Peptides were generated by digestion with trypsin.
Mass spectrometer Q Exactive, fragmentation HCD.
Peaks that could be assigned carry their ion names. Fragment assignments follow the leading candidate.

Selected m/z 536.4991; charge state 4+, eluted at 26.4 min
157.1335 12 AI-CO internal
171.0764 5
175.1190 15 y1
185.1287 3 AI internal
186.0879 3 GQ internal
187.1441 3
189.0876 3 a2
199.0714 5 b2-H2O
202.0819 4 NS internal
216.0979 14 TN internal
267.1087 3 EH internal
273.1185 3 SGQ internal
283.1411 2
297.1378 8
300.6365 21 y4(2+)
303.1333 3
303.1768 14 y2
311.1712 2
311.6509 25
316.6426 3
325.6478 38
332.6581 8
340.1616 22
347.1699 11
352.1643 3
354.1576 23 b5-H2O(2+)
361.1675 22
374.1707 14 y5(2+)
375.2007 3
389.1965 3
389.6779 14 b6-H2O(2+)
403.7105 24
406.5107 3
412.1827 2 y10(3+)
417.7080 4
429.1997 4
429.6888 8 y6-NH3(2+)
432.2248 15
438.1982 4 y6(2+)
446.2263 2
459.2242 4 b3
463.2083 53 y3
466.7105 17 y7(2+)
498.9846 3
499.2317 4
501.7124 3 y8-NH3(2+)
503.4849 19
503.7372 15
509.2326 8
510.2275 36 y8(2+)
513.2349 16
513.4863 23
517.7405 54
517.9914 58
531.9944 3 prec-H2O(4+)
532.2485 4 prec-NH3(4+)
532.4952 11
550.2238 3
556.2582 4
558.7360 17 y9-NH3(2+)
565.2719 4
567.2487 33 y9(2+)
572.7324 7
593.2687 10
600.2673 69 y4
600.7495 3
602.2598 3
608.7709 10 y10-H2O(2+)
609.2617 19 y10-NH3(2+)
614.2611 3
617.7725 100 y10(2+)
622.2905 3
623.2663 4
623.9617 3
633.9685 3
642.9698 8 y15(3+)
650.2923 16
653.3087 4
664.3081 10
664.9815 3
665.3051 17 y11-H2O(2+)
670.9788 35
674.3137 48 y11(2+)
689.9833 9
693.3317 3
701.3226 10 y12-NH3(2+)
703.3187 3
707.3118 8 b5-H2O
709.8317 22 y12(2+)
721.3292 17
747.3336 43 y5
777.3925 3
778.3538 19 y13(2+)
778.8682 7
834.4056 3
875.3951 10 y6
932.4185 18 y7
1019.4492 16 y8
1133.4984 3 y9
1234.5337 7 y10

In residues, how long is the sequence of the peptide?
It has 17 residues.

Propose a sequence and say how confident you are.
ESK[GG]EHAITNSGQFHC[Carbamidomethyl]QR (almost certain)